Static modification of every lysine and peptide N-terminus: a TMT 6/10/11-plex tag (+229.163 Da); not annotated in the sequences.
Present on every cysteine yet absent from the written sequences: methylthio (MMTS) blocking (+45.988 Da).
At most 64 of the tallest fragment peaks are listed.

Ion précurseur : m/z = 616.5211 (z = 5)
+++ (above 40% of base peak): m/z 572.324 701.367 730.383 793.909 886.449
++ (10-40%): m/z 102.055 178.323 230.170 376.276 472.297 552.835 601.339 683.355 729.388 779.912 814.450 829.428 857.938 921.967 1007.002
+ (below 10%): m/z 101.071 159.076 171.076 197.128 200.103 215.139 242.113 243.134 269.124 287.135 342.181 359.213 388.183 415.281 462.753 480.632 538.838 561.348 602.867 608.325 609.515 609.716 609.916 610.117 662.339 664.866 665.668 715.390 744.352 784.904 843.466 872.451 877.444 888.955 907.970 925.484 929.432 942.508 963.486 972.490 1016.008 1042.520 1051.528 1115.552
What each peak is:
  376.276 y1 +K
  359.213 b1 +E
  472.297 b2 +L
  601.339 b3 +E
  730.383 b4 +E
  843.466 b5 +I
  608.325 b8(2+) +SER
  664.866 b9(2+) +L
  729.388 b10(2+) +E
  793.909 b11(2+) +E
  829.428 b12(2+) +A
  857.938 b13(2+) +G
  886.449 b14(2+) +G
  921.967 b15(2+) +A
  972.490 b16(2+) +T
  1016.008 b17(2+) +S
  1051.528 b18(2+) +A
  1115.552 b19(2+) +Q
  784.904 b11-18(2+)
  877.444 b14-18(2+)
  963.486 b16-18(2+)
  1007.002 b17-18(2+)
  1042.520 b18-18(2+)
  159.076 SA internal
  200.103 AQ internal
  215.139 LE-28 internal
  243.134 LE internal
  269.124 SAQ-18 internal
  287.135 SAQ internal
  388.183 TSAQ internal
  101.071 imm(Q)
  102.055 imm(E)
  230.170 whole tag
Interpretation: ELEEISERLEEAGGATSAQVEMNK
Posterior probability: 99%
Modified residues: only the fixed ones; Theoretical neutral mass: 3077.5593 Da; Mass error: +3.2 ppm; Intensity explained: 55%; Protein: Myosin-8 (Myh8, P13542); Protein positions: 1145-1168; Taxon: Mus musculus; Precursor neutral mass: 3077.569 Da; Stretches of unproven order: S6-R8, V20-N23

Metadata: The biological source of the sample is Mus musculus. Protease: trypsin. The mass spectrometer used for acquisition was Orbitrap Fusion Lumos.